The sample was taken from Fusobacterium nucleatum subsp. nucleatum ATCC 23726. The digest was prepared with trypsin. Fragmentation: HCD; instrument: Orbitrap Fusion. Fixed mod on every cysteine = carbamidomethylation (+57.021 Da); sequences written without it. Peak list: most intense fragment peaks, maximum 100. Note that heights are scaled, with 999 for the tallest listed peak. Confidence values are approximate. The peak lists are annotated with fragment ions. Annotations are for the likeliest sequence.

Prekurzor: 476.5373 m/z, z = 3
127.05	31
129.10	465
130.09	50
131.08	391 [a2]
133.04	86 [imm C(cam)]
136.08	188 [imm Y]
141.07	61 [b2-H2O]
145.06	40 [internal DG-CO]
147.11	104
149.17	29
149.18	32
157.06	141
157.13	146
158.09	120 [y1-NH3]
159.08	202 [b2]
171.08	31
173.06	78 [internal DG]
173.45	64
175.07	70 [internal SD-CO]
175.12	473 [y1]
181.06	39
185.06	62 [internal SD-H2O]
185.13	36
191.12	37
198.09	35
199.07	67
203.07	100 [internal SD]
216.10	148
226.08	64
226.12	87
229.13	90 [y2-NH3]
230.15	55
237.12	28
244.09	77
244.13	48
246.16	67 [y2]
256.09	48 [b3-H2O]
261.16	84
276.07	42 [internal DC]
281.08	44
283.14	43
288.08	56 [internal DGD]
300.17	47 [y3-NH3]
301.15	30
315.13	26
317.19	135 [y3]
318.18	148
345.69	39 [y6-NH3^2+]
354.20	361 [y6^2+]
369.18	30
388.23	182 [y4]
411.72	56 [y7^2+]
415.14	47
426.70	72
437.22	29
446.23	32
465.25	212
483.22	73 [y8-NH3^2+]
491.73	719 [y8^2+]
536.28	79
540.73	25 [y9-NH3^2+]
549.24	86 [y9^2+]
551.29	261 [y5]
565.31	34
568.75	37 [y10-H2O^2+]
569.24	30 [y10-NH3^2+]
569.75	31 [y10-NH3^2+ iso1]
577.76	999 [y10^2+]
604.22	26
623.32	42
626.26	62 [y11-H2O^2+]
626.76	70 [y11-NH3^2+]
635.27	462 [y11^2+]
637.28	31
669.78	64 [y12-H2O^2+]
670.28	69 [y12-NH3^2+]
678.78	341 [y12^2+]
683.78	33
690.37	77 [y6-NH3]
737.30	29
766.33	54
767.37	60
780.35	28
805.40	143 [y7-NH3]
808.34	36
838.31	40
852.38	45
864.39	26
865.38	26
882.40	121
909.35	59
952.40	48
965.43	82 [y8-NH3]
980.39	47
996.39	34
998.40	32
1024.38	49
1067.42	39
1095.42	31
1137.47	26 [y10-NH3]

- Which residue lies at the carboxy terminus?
  That is arginine (R).

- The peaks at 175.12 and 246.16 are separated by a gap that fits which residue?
  For a gap of 71.04, the match is alanine (A), with residue mass 71.04.

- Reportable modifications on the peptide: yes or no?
  No.

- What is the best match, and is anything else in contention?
  ASDGDCDRYAAAR
P(correct): 0.99
Other candidates: nothing close

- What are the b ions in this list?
  b2.

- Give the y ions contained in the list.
  y1, y2, y3, y4, y5, y6, y7, y8, y9, y10, y11 and y12.

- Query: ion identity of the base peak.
  The ion at m/z 577.76 is y10^2+, corresponding to the last 10 residues (GDCDRYAAAR), charge 2+.